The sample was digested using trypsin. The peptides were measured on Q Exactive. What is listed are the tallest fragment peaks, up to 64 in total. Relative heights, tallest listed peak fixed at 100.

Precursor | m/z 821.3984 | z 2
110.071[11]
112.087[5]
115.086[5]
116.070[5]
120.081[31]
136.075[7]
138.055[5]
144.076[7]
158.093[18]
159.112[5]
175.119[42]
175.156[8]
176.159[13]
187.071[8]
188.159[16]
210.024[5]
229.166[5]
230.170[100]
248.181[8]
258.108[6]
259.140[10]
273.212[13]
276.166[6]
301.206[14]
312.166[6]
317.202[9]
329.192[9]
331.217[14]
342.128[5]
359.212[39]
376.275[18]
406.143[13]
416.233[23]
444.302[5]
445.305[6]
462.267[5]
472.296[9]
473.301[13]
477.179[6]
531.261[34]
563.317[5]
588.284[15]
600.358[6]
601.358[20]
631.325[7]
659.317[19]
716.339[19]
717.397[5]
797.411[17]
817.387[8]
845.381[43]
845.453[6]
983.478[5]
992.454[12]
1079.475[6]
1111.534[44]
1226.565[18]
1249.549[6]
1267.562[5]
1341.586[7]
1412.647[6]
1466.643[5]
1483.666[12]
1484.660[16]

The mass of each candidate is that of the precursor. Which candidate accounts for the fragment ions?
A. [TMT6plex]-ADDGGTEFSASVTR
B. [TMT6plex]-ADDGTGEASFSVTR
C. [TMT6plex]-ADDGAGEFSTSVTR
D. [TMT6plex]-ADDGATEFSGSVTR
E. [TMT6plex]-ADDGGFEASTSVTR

C, [TMT6plex]-ADDGAGEFSTSVTR.

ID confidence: 99%
Ion assignments: 112.087 [R-NH3 immonium], 120.081 [F immonium], 158.093 [y1-NH3], 175.119 [y1], 187.071 [int(GE)], 230.170 [intact tag], 258.108 [int(AGE)], 259.140 [y2-NH3], 273.212 [a1], 276.166 [y2], 301.206 [b1], 416.233 [b2], 462.267 [y4], 531.261 [b3], 563.317 [y5], 588.284 [b4], 631.325 [a5], 659.317 [b5], 716.339 [b6], 797.411 [y7], 817.387 [a7], 845.381 [b7], 983.478 [y9], 992.454 [b8], 1079.475 [b9], 1111.534 [y11], 1226.565 [y12], 1249.549 [b11-H2O], 1267.562 [b11], 1341.586 [y13]